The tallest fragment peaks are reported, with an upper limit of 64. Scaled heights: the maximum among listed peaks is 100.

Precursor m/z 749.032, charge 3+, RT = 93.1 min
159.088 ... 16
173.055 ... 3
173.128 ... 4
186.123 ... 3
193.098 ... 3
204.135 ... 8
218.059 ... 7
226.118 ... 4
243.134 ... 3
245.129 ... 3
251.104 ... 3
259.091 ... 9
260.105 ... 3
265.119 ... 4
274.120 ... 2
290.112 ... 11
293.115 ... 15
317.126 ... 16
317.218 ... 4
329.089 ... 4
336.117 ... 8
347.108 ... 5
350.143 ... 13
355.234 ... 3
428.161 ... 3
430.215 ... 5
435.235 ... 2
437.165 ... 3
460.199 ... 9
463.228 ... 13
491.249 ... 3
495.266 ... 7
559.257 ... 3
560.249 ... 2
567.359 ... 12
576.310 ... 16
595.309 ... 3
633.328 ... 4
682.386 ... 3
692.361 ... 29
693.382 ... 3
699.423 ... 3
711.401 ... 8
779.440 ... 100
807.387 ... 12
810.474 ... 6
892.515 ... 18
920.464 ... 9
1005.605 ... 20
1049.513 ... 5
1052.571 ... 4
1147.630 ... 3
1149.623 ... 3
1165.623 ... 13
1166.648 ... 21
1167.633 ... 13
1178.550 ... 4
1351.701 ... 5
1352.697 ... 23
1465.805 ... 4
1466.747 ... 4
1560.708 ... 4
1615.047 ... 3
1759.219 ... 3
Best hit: GDYEGC(+57.02)VLWC(+57.02)LIPDHILGK
Confidence: 0.99
Calculated monoisotopic mass: 2244.0707 Da | Share of listed intensity explained: 48%
Ion assignments: 204.135 = y2 | 317.218 = y3 | 567.359 = y5 | 682.386 = y6 | 779.440 = y7 | 892.515 = y8 | 1005.605 = y9 | 1165.623 = y10 | 1351.701 = y11 | 173.055 = b2 | 336.117 = b3 | 186.123 = y2-18 | 1147.630 = y10-18 | 317.126 = int(GC(+57.02)V) | 350.143 = int(PDH) | 460.199 = int(LWC(+57.02)) | 463.228 = int(IPDH) | 576.310 = int(PDHIL) | 633.328 = int(PDHILG)

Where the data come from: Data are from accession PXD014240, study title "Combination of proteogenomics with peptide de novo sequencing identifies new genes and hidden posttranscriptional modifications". The biological source of the sample is Sordaria macrospora. Conditions of this sample: strain: R19027 (wild type); genotype: wild type; genome: PRJNA391581; material: mycelium; time: 7 days; medium: BMM liquid medium; method: trypsin digestion, pH 8. The digesting enzyme was trypsin.